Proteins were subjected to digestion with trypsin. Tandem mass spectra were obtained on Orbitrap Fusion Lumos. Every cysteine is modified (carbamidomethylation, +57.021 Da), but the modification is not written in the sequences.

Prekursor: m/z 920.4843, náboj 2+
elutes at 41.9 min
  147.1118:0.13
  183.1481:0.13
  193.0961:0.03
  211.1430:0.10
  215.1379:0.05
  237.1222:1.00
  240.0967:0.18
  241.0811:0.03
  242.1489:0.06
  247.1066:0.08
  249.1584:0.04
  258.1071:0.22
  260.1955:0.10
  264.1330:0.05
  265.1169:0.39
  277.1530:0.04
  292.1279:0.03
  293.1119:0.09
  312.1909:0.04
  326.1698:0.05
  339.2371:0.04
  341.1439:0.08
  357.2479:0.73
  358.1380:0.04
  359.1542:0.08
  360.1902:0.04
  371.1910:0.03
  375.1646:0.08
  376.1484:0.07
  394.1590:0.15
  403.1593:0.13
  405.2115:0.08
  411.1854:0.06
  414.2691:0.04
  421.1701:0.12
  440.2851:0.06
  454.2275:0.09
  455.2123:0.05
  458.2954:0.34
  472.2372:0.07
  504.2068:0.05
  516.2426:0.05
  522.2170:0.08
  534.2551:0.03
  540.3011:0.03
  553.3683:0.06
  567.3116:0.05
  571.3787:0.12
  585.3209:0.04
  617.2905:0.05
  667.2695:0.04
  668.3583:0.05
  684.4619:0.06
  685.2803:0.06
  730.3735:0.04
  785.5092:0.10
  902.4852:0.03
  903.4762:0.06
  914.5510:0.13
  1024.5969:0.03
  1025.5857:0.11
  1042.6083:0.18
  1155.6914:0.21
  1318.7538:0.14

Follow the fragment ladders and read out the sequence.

Precursor m/z = 920.4843, charge = 2+, neutral mass = 1838.954 Da.

With water plus a proton (19.018) as the starting point, the y ladder from the C-terminus reads:
y1 147.1118: +128.0940 = K
y2 260.1955: +113.0837 = L/I
y3 357.2479: +97.0524 = P
y4 458.2954: +101.0475 = T
y5 571.3787: +113.0833 = L/I
y6 684.4619: +113.0832 = L/I
y7 785.5092: +101.0473 = T
y8 914.5510: +129.0418 = E
y9 1042.6083: +128.0573 = Q
y10 1155.6914: +113.0831 = L/I
y11 1318.7538: +163.0624 = Y
From the final y ion to the whole peptide (MH+): 521.21 = an unresolved gap

From a start of one proton (1.007), the b ions read from the N-terminal end:
b2 265.1169: +264.1096 = a gap that fits T + Y (order open)
b3 394.1590: +129.0421 = E
b4 522.2170: +128.0580 = Q
b5 685.2803: +163.0633 = Y

What the steps support is [gap 264.1096]EQYLQETLLTPLK; they leave the rest open. I and L are not distinguished.

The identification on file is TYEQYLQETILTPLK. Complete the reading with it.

Gap 264.1096 -> TY (264.111)
Calculated mass 1838.967 Da; observed 1838.954 Da.

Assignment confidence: very strong
Fragment assignments: {"y1": 147.1118, "y2": 260.1955, "y3": 357.2479, "y4": 458.2954, "y5": 571.3787, "y6": 684.4619, "y7": 785.5092, "y8": 914.5510, "y9": 1042.6083, "y10": 1155.6914, "y11": 1318.7538, "b2": 265.1169, "b3": 394.1590, "b4": 522.2170, "b5": 685.2803, "y3-H2O": 339.2371, "y4-H2O": 440.2851, "y5-H2O": 553.3683, "y9-H2O": 1024.5969, "y9-NH3": 1025.5857, "b2-H2O": 247.1066, "b3-H2O": 376.1484, "b4-H2O": 504.2068, "b5-H2O": 667.2695, "a2": 237.1222, "internal PL-CO": 183.1481, "internal PL": 211.1430, "internal TI": 215.1379, "internal EQ-H2O": 240.0967, "internal LQ": 242.1489, "internal YL-CO": 249.1584, "internal EQ": 258.1071, "internal QY-CO": 264.1330, "internal YL": 277.1530, "internal QY": 292.1279, "internal YE": 293.1119, "internal LTP": 312.1909, "internal QET-H2O": 341.1439, "internal QET": 359.1542, "internal LQE": 371.1910, "internal YEQ-H2O": 403.1593, "internal QYL": 405.2115, "internal YEQ": 421.1701, "internal LQET": 472.2372, "internal EQYL": 534.2551}